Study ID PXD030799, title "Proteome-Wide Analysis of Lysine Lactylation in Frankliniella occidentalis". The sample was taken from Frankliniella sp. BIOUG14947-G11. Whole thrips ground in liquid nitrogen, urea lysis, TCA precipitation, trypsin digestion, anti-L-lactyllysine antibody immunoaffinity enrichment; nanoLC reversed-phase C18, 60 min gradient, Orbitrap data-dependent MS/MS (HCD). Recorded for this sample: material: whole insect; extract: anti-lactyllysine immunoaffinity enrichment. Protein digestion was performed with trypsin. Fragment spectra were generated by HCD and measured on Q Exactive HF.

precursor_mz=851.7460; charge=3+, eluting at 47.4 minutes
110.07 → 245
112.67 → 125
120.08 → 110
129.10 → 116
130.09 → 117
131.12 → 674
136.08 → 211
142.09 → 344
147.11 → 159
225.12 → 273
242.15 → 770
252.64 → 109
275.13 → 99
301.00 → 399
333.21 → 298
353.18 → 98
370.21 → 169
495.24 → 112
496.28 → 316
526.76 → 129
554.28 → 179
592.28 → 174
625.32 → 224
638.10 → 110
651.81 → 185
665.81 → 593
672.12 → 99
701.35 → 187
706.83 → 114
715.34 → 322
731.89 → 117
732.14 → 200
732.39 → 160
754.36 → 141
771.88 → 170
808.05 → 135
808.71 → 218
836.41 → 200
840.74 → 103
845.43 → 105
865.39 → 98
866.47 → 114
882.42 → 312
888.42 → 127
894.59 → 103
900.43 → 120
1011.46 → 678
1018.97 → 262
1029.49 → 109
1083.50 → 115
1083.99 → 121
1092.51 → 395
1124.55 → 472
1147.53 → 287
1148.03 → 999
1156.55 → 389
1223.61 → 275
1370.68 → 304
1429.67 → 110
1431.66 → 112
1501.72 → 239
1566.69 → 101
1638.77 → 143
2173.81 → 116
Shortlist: {"LQQFFNHHMFVLEQEEYK[Carboxymethyl]K": "75%"}
Neutral mass: 2552.216 Da
Peaks accounted for: 147.11 y1 | 333.21 y2 | 496.28 y3 | 625.32 y4 | 754.36 y5 | 882.42 y6 | 1011.46 y7 | 1124.55 y8 | 1223.61 y9 | 1370.68 y10 | 1501.72 y11 | 1638.77 y12 | 888.42 y13^2+ | 1018.97 y15^2+ | 1092.51 y16^2+ | 1156.55 y17^2+ | 242.15 b2 | 370.21 b3 | 526.76 b8^2+ | 592.28 b9^2+ | 665.81 b10^2+ | 1429.67 b11 | 715.34 b11^2+ | 771.88 b12^2+ | 836.41 b13^2+ | 900.43 b14^2+ | 1029.49 b16^2+ | 129.10 y1-18 | 130.09 y1-17 | 865.39 y6-17 | 1083.50 y16-18^2+ | 1083.99 y16-17^2+ | 1147.53 y17-18^2+ | 1148.03 y17-17^2+ | 225.12 b2-17 | 353.18 b3-17 | 706.83 b11-17^2+ | 275.13 int HH | 110.07 imm. H | 120.08 imm. F | 136.08 imm. Y